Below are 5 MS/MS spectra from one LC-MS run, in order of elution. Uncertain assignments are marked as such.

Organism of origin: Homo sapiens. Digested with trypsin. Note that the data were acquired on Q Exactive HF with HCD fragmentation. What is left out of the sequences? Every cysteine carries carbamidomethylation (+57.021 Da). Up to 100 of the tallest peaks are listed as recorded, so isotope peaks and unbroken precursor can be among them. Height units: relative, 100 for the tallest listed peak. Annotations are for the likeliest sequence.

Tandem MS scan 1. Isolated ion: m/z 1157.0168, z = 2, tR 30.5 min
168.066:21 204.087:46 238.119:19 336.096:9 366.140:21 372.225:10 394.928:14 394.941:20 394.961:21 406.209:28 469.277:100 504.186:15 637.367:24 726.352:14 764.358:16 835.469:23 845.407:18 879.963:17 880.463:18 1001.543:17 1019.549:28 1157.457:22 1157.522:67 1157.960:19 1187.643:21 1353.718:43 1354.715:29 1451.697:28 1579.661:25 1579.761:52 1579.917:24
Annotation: 372.225: y3, 469.277: y4, 637.367: y6, 835.469: y8, 1019.549: y10, 1187.643: y12, 1451.697: y14, 726.352: y14^2+, 1001.543: y10-H2O, 1353.718: y14-H3PO4, 764.358: b9-H3PO4, 336.096: int. PAS(+79.97), 504.186: int. PAS(+79.97)PA, 1354.715: y14-H3PO4 isotope
Hits:
1. ESAAPAS(+79.97)PAPS(+79.97)PAPSPTPAPPQK, 50%
2. ES(+79.97)AAPASPAPS(+79.97)PAPSPTPAPPQK, 40%

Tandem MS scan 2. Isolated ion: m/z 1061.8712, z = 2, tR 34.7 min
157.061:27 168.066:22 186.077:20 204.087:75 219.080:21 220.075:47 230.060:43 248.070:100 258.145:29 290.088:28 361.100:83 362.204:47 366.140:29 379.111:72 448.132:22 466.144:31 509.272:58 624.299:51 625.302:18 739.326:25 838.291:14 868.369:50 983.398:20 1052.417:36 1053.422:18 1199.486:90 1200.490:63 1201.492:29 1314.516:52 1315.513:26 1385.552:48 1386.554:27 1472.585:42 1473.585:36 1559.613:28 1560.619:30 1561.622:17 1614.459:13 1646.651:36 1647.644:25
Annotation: 362.204: y3, 509.272: y4, 624.299: y5, 739.326: y6, 868.369: y7, 983.398: y8, 248.070: b2, 379.111: b3, 466.144: b4, 1614.459: b14, 258.145: y2-NH3, 1052.417: y9-H3PO4, 1199.486: y10-H3PO4, 1314.516: y11-H3PO4, 1385.552: y12-H3PO4, 1472.585: y13-H3PO4, 1559.613: y14-H3PO4, 1646.651: y15-H3PO4, 230.060: b2-H2O, 361.100: b3-H2O, 448.132: b4-H2O, 220.075: a2, 219.080: int. SM, 625.302: y5 isotope, 1053.422: y9-H3PO4 isotope, 1200.490: y10-H3PO4 isotope, 1201.492: y10-H3PO4 2nd isotope, 1315.513: y11-H3PO4 isotope, 1386.554: y12-H3PO4 isotope, 1473.585: y13-H3PO4 isotope, 1560.619: y14-H3PO4 isotope, 1561.622: y14-H3PO4 2nd isotope, 1647.644: y15-H3PO4 isotope
Hits:
1. CSMSSSADFS(+79.97)DEDDFSQK, 99%
Matched intensity: 86%

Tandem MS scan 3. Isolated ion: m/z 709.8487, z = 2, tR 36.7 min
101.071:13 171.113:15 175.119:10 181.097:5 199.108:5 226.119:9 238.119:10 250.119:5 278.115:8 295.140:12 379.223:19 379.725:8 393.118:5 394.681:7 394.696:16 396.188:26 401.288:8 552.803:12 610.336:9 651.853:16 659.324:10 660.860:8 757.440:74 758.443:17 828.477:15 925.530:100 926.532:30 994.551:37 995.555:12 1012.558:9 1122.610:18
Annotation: 175.119: y1, 401.288: y3, 757.440: y6, 379.223: y6^2+, 828.477: y7, 925.530: y8, 659.324: y11^2+, 199.108: b2, 994.551: y9-H3PO4, 1122.610: y10-H3PO4, 610.336: y11-H3PO4^2+, 181.097: b2-H2O, 396.188: b4-H3PO4, 171.113: a2, 660.860: p-H3PO4^2+, 226.119: int. PQ, 393.118: int. PQS(+79.97), 101.071: imm. Q, 379.725: y6^2+ isotope, 758.443: y6 isotope, 926.532: y8 isotope, 995.555: y9-H3PO4 isotope
Hits:
1. TPQS(+79.97)PAPCVLLR, 99%
Matched intensity: 83%

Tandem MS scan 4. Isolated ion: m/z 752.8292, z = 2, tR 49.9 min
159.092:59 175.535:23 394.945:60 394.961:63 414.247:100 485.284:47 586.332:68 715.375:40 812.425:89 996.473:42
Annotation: 414.247: y4, 485.284: y5, 586.332: y6, 715.375: y7, 812.425: y8, 996.473: y10-H3PO4, 159.092: imm. W
Hits:
1. (-17.03)-QLWDS(+79.97)PETAPAAR, 99%
Matched intensity: 75% | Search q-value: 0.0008

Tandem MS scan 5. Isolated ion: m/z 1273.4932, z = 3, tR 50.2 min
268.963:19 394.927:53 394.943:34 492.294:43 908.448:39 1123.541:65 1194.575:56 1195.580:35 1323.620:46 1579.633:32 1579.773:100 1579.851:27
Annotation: 492.294: y4, 908.448: y8, 1123.541: y10, 1194.575: y11, 1323.620: y12, 1195.580: y11 isotope
Hits:
1. TET(+79.97)ES(+79.97)EEEEEVALDNEDEEQEASQEESAGFLR, 30%
2. T(+79.97)ETES(+79.97)EEEEEVALDNEDEEQEASQEESAGFLR, 20%
3. T(+79.97)ET(+79.97)ESEEEEEVALDNEDEEQEASQEESAGFLR, 10%
4. anything else, 40%